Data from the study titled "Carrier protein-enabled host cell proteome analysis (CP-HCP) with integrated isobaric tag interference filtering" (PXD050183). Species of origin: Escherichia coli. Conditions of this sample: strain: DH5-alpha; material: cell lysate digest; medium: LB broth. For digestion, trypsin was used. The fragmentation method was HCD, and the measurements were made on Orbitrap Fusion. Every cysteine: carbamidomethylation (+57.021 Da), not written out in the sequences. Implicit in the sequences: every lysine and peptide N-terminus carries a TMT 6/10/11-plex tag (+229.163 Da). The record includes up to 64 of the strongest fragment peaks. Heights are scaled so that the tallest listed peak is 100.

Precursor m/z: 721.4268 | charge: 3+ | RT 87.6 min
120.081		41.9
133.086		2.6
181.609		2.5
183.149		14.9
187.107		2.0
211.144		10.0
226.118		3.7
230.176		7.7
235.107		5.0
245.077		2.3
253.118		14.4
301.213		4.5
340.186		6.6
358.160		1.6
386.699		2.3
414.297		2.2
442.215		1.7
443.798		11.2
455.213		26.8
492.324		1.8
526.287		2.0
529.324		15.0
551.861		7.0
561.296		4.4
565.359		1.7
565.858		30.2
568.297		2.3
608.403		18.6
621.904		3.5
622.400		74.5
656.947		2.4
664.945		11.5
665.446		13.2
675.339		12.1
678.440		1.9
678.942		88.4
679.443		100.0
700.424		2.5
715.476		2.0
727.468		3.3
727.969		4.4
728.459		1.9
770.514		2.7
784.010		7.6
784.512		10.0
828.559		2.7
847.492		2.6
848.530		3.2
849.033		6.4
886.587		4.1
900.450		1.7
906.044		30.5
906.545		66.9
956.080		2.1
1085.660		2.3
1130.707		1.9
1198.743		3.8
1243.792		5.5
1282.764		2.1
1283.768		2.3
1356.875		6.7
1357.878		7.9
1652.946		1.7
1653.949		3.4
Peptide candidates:
1) AIDKPFLLPIEDVFS, probability 99%
Mods: only the fixed ones
Calculated mass: 2161.2440 Da
Bonds covered: 13 of 14
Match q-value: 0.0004
Organism: Escherichia coli
Cleavage: one end was not made by the enzyme
Residues the ladder does not order: F14-S15
Assignments: 120.081 = Imm-F; 183.149 = internal LP-CO; 211.144 = internal LP; 235.107 = y2-H2O; 245.077 = internal ED; 253.118 = y2; 301.213 = b1; 414.297 = b2; 443.798 = b4++; 492.324 = b5++; 529.324 = b3; 565.858 = b6++; 622.400 = b7++; 678.942 = b8++; 679.443 = b8++ isotope; 715.476 = internal KPFL; 727.468 = b9++; 727.969 = b9++ isotope; 784.010 = b10++; 784.512 = b10++ isotope; 848.530 = b11++; 849.033 = b11++ isotope; 886.587 = b4; 906.044 = b12++; 1130.707 = b6; 1243.792 = b7; 1356.875 = b8; 1357.878 = b8 isotope